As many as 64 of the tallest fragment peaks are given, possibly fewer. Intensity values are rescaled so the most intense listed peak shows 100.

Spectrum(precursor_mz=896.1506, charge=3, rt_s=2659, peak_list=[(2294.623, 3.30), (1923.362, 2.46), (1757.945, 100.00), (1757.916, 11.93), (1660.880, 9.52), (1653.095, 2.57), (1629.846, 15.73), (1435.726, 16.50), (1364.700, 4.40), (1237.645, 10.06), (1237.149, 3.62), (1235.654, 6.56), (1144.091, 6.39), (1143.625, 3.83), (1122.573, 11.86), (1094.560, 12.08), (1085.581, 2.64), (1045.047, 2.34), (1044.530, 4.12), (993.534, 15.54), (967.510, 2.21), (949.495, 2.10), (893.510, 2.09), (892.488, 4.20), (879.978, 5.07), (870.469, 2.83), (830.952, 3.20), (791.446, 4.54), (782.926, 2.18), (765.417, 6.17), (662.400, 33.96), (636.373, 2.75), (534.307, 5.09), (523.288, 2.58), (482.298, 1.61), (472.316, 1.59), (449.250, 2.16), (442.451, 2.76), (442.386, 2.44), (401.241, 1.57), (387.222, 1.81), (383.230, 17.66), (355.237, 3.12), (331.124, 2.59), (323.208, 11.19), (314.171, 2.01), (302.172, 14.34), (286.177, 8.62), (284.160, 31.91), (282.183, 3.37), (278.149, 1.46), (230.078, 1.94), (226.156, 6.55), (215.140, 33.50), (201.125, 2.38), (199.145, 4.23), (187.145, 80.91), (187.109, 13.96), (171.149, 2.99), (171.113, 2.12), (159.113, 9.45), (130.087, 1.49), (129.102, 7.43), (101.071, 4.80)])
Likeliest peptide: TLSVVVDNTPPKAEIETTEPVYRK
How sure: 0.99
Chemical formula: C119H196N30O40
Monoisotopic mass: 2685.4225 Da
Mass error: +2.8 ppm
Explained intensity: 81%
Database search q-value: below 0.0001
From protein: Ig-like domain-containing protein (TPHV1_120073, A0A0B7GQT3)
Residues whose order the peaks leave open: T1-L2, D7-T9, P11-K12, P20-K24
Fragment assignments:
m/z 1757.945: y15
m/z 187.145: a2
m/z 662.400: y5
m/z 215.140: b2
m/z 284.160: b3-H2O
m/z 383.230: b4-H2O
m/z 1435.726: y12
m/z 993.534: y8
m/z 302.172: b3
m/z 187.109: int. SV
m/z 1122.573: y9
m/z 323.208: int. PPK
m/z 1660.880: y14
m/z 159.113: int. SV-CO
m/z 286.177: int. SVV
m/z 129.102: y1-H2O
m/z 1235.654: y10
m/z 226.156: int. PK
m/z 791.446: y6
m/z 1364.700: y11
m/z 199.145: int. VV
m/z 892.488: y7
m/z 1044.530: y18++
m/z 1143.625: y20++
m/z 830.952: y14++
m/z 171.149: int. VV-CO
m/z 870.469: y15-H2O++
m/z 636.373: int. PPKAEI
m/z 331.124: int. DNT
m/z 523.288: int. PPKAE
m/z 201.125: int. LS
m/z 782.926: b15++
m/z 449.250: y3-NH3
m/z 314.171: int. VVD
m/z 230.078: int. DN
m/z 387.222: y6-H2O++
m/z 482.298: b5-H2O
m/z 401.241: b4
m/z 130.087: y1-NH3

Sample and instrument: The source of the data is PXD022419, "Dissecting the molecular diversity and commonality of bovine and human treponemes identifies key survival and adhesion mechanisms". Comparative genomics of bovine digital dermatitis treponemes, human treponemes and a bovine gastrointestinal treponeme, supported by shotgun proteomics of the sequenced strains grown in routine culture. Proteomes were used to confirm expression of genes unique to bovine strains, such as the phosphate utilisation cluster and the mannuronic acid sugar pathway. The digest was prepared with trypsin. Acquisition instrument: Q Exactive.